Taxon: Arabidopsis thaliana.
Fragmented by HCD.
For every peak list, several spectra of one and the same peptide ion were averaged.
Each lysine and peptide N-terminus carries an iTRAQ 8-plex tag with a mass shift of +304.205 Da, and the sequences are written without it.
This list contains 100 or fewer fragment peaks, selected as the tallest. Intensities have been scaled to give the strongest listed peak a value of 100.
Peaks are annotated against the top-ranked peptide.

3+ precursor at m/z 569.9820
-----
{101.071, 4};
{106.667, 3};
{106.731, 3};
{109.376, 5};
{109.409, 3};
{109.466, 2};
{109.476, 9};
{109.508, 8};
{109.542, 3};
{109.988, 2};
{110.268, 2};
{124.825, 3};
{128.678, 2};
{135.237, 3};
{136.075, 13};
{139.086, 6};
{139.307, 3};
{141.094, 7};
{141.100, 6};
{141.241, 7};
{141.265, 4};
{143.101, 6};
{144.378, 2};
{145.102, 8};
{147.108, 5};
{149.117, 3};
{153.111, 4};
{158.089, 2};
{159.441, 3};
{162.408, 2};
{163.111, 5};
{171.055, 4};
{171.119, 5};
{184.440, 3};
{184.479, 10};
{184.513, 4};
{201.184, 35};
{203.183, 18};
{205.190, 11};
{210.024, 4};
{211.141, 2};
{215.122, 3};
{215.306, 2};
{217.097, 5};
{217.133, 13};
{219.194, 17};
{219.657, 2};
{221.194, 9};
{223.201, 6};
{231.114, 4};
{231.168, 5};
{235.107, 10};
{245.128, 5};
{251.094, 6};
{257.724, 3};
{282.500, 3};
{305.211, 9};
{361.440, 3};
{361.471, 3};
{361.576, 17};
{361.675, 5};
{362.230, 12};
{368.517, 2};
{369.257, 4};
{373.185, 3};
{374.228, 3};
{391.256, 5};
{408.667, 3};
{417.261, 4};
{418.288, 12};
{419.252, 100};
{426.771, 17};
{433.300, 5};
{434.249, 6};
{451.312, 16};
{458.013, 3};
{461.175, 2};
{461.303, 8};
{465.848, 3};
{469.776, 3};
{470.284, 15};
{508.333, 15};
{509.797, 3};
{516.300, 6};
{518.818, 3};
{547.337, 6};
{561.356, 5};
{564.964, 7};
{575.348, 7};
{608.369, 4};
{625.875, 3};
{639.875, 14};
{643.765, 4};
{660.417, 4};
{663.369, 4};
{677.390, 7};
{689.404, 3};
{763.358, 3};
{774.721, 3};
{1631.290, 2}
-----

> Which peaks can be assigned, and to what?
451.312 [y(1)], 508.333 [y(2)], 419.252 [b(1)], 516.300 [b(2)], 663.369 [b(3)], 433.300 [y(1)-H2O], 391.256 [a(1)], 373.185 [internal PFQ], 101.071 [Q immonium], 305.211 [cleaved tag]

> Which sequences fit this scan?
NPFQFDFGK, 99%

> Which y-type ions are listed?
y1 and y2.

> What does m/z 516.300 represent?
That peak, m/z 516.300, is b(2): the first 2 residues (NP), charge 1+.